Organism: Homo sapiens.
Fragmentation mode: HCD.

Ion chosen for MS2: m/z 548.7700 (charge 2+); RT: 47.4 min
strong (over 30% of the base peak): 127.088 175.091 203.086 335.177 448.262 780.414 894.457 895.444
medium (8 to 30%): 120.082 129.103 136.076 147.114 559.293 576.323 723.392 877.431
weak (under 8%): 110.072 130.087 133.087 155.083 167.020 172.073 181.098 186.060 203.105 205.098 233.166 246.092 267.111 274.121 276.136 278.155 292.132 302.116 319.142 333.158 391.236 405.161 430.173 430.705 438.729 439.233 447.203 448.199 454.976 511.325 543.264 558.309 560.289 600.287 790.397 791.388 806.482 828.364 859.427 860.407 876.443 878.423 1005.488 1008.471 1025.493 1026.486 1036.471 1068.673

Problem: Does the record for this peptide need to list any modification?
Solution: No, there is none to report.

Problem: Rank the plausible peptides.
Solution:
* AMNGFQIGMK [99%]

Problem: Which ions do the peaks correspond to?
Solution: 120.082 imm(F), 129.103 y1-H2O, 130.087 y1-NH3, 147.114 y1, 172.073 NG internal, 175.091 a2, 203.086 b2, 205.098 GF internal, 246.092 MN internal, 276.136 FQ internal, 278.155 y2, 319.142 NGF internal, 333.158 GFQ internal, 335.177 y3, 447.203 NGFQ internal, 448.262 y4, 559.293 y5-NH3, 576.323 y5, 723.392 y6, 780.414 y7, 877.431 y8-NH3, 894.457 y8, 1008.471 y9-NH3, 1025.493 y9

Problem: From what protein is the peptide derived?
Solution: CUGBP Elav-like family member 3 (CELF3, Q5SZQ8), residues 440 to 449 (not unique: other genes encoding it, 4).

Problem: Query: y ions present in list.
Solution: y1, y2, y3, y4, y5, y6, y7, y8 and y9.

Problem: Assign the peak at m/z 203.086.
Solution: m/z 203.086 is labelled b2, which refers to the first 2 residues (AM), charge 1+.

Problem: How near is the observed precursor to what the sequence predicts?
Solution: Theoretical m/z = 548.7675, thus error = +4.5 ppm.